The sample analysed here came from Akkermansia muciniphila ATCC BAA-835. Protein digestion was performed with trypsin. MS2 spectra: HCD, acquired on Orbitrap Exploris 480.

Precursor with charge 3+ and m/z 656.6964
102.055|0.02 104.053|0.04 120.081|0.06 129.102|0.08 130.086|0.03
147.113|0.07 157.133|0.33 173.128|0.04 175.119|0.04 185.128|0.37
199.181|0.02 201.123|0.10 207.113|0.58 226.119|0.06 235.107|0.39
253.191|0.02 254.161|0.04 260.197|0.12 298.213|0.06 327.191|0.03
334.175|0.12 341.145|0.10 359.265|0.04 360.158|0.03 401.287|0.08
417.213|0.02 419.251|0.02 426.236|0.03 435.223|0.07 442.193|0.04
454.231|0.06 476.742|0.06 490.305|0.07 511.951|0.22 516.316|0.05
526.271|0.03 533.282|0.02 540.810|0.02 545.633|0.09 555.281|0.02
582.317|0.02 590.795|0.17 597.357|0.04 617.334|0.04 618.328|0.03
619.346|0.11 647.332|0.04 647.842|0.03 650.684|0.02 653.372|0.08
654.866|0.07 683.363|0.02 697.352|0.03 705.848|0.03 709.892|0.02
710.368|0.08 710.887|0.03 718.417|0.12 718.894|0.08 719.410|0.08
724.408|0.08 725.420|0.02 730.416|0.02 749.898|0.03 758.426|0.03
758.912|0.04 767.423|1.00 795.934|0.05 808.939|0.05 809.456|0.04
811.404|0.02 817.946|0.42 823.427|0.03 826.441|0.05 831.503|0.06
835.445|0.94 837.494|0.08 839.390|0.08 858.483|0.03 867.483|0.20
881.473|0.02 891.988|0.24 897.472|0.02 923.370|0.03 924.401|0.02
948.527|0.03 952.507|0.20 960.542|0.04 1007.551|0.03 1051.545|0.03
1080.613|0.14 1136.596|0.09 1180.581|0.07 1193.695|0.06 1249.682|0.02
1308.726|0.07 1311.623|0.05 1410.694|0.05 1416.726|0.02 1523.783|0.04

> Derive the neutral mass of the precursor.
1967.067 Da, obtained as 3 × (m/z − 1.00728).

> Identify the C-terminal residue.
That is arginine (R).

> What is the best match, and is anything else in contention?
SFVTPQDIKDLAHDILR, 90%

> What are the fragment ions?
175.119 [y1], 401.287 [y3], 516.316 [y4], 653.372 [y5], 327.191 [y5^2], 724.408 [y6], 837.494 [y7], 419.251 [y7^2], 1080.613 [y9], 540.810 [y9^2], 1193.695 [y10], 597.357 [y10^2], 1308.726 [y11], 654.866 [y11^2], 718.894 [y12^2], 767.423 [y13^2], 817.946 [y14^2], 545.633 [y14^3], 867.483 [y15^2], 235.107 [b2], 334.175 [b3], 435.223 [b4], 897.472 [b16^2], 709.892 [y12-H2O^2], 758.912 [y13-NH3^2], 808.939 [y14-H2O^2], 858.483 [y15-H2O^2], 417.213 [b4-H2O], 207.113 [a2], 650.684 [precursor-H2O^3], 173.128 [internal VT-CO], 201.123 [internal VT], 226.119 [internal PQ], 341.145 [internal PQD], 426.236 [internal VTPQ], 442.193 [internal TPQD], 454.231 [internal PQDI], 697.352 [internal PQDIKD], 120.081 [immonium F]
Further peaks fit a co-eluting peptide: ALIPRPETEELVEMVLK (3+), giving 147.113 [y1], 185.128 [b2], 260.197 [y2], 298.213 [b3], 359.265 [y3], 490.305 [y4], 619.346 [y5], 718.417 [y6], 831.503 [y7], 960.542 [y8], 1007.551 [b9], 1136.596 [b10], 1249.682 [b11], 1416.726 [y12]